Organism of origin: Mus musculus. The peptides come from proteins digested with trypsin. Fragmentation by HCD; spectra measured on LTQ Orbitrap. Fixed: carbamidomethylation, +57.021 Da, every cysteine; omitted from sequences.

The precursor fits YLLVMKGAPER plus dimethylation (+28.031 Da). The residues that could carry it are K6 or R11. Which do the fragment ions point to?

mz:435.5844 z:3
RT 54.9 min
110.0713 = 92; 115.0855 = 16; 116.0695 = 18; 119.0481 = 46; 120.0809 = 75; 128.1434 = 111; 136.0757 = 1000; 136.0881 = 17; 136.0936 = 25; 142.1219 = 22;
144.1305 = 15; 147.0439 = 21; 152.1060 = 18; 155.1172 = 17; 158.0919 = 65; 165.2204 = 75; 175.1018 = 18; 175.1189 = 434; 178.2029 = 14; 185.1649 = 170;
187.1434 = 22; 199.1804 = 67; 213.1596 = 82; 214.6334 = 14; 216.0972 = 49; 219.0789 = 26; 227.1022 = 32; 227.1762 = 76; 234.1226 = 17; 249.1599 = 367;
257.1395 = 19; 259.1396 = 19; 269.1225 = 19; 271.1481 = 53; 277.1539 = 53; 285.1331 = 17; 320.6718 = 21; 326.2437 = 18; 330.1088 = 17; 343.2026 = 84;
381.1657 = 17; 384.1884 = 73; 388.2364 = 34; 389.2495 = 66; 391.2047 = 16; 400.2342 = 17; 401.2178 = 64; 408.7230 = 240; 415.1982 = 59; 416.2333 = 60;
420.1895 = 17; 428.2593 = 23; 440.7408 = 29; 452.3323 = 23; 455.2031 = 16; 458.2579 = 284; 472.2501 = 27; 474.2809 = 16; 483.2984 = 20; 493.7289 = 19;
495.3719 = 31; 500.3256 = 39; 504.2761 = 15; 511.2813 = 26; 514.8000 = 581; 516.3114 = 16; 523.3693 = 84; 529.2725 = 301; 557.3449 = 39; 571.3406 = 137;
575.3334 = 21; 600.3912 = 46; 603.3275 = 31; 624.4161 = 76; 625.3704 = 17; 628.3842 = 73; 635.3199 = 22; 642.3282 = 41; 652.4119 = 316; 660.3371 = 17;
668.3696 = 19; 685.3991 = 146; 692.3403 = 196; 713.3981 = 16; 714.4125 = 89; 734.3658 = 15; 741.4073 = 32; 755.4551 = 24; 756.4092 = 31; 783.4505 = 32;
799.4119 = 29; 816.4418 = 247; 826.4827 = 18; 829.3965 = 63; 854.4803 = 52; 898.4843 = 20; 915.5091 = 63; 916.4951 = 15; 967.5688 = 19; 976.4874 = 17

The fragment evidence, y1 at 175.1189, y3 at 401.2178 and y5 at 529.2725, agrees with K6 but not with R11. Result: site K6, YLLVMK(+28.03)GAPER.

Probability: 90%
Assignments: {"175.1189": "y1", "401.2178": "y3", "472.2501": "y4", "529.2725": "y5", "685.3991": "y6", "343.2026": "y6 2+", "816.4418": "y7", "408.7230": "y7 2+", "915.5091": "y8", "458.2579": "y8 2+", "514.8000": "y9 2+", "571.3406": "y10 2+", "277.1539": "b2", "158.0919": "y1-NH3", "384.1884": "y3-NH3", "668.3696": "y6-NH3", "799.4119": "y7-NH3", "898.4843": "y8-NH3", "249.1599": "a2", "185.1649": "LV-CO internal", "199.1804": "LL-CO internal", "213.1596": "LV internal", "227.1022": "PE internal", "227.1762": "LL internal", "326.2437": "LLV internal", "416.2333": "MK(+28.03)GA internal", "500.3256": "LVMK(+28.03) internal", "136.0757": "imm. Y"}